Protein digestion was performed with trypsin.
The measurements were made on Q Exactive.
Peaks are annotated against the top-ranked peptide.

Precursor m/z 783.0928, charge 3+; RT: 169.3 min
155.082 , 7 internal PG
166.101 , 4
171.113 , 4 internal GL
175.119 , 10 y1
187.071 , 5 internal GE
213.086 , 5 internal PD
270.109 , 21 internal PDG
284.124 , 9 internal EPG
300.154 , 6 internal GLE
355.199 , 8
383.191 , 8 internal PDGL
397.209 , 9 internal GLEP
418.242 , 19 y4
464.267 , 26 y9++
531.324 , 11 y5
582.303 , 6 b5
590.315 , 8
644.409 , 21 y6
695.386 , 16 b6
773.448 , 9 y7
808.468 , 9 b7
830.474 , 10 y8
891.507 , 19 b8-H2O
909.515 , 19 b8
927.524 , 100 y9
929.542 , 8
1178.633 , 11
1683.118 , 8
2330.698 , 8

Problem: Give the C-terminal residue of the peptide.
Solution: The residue is arginine (R).

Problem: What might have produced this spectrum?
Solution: LPAHYLITPDGLEPGELISGVR (0.99)

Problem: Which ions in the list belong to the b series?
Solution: b5, b6, b7 and b8.

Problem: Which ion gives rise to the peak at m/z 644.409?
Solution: The annotation at m/z 644.409 is y6, which stands for the last 6 residues (LISGVR), charge 1+.

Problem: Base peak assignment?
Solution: m/z 927.524: y9, the last 9 residues (PGELISGVR), charge 1+.

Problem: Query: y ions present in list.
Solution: y1, y4, y5, y6, y7, y8 and y9.